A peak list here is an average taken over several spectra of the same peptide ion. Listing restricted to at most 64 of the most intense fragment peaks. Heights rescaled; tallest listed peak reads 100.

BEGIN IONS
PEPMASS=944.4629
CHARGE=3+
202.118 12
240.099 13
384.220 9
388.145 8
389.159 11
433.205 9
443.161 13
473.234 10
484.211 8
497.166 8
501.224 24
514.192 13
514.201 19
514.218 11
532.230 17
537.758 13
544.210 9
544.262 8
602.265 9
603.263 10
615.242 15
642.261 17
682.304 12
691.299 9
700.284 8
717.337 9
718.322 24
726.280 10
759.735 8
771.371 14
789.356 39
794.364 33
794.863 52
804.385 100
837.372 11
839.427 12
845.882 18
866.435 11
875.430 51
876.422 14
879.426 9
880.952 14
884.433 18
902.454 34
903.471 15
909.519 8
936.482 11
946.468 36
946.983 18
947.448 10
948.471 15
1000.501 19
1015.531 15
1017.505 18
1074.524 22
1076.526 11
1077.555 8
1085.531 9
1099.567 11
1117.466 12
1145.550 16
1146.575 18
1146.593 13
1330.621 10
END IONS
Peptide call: SVSASSGAAALLQTPC[Carbamidomethyl]ANAGAAAPSFNPSR
P(correct): 90%
Alternatives: none close
Mods: carbamidomethylation on C16; Elemental formula: C118H191N37O42S; Monoisotopic mass: 2830.3668 Da; Share of listed intensity explained: 58%
Ion assignments: PC[Carbamidomethyl]AN internal at 443.161, y4 at 473.234, b6-H2O at 501.224, PC[Carbamidomethyl]ANA internal at 514.201, y11(2+) at 537.758, y5-NH3 at 603.263, b9 at 718.322, b10-H2O at 771.371, b10 at 789.356, y16(2+) at 794.364, y16(2+)+i at 794.863, y7 at 804.385, y8 at 875.430, y8+i at 876.422, b11-H2O at 884.433, b11 at 902.454, b11+i at 903.471, y9 at 946.468, y10-NH3 at 1000.501, b12 at 1015.531, y10 at 1017.505, y11 at 1074.524, y12 at 1145.550, y14 at 1330.621

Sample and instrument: Sample origin: Zea mays. The fragments were produced by CID.